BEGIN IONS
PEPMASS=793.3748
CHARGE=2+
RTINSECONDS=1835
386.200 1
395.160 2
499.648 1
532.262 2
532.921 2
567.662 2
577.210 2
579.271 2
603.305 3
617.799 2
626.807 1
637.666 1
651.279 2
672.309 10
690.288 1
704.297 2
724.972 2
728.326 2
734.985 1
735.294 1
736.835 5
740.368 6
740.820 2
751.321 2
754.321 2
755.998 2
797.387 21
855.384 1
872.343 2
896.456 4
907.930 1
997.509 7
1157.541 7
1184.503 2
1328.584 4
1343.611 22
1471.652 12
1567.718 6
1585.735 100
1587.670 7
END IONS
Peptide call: IEWC[Carbamidomethyl]TVGHAEQQK - 0.99
Mods: carbamidomethylation on C4
Chemical formula: C68H104N20O22S
Calculated mass: 1584.7355 Da
Explained intensity: 75%
Cleavages seen: 8 of 12
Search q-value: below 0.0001
Order taken from the database: A9-K13
Interpreted peaks: prec at 1585.735, y11 at 1343.611, y7 at 797.387, y11(2+) at 672.309, y10 at 1157.541, y9 at 997.509, y6 at 740.368, y12(2+) at 736.835, y8 at 896.456, y5 at 603.305, y12-NH3(2+) at 728.326, y10(2+) at 579.271, int. EWC[Carbamidomethyl]T at 577.210, y3-NH3 at 386.200, b5 at 690.288

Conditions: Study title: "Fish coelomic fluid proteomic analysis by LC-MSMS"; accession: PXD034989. Protein digestion was performed with trypsin. Instrument = timsTOF Pro.